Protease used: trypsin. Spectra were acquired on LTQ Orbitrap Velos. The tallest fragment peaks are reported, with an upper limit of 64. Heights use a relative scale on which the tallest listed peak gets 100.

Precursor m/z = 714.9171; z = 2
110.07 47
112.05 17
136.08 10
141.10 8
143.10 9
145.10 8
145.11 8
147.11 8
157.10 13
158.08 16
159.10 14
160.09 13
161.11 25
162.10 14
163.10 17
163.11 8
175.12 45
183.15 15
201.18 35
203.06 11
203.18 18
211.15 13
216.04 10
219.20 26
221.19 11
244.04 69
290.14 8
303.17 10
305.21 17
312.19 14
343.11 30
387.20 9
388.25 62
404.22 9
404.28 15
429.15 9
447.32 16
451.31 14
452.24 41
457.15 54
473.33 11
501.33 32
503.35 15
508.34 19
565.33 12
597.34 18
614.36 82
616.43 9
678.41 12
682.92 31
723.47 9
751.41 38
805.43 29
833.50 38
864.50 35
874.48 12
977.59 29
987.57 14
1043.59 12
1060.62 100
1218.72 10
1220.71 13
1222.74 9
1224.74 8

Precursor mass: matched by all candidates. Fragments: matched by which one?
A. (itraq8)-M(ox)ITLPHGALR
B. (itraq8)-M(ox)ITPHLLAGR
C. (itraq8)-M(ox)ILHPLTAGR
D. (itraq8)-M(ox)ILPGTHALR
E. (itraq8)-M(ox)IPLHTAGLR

Option C. Matched ions (b and y): 5 for A, 6 for B, 10 for C, 8 for D and 5 for E.

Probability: 99%
Ion assignments: 175.12 = y_1, 303.17 = y_3, 404.22 = y_4, 614.36 = y_6, 751.41 = y_7, 864.50 = y_8, 977.59 = y_9, 452.24 = b_1, 565.33 = b_2, 678.41 = b_3, 387.20 = y_4-NH3, 597.34 = y_6-NH3, 501.33 = b_2-CH4SO, 682.92 = parent-CH4SO^2+, 312.19 = internal-PLT, 110.07 = immonium H, 305.21 = tag ion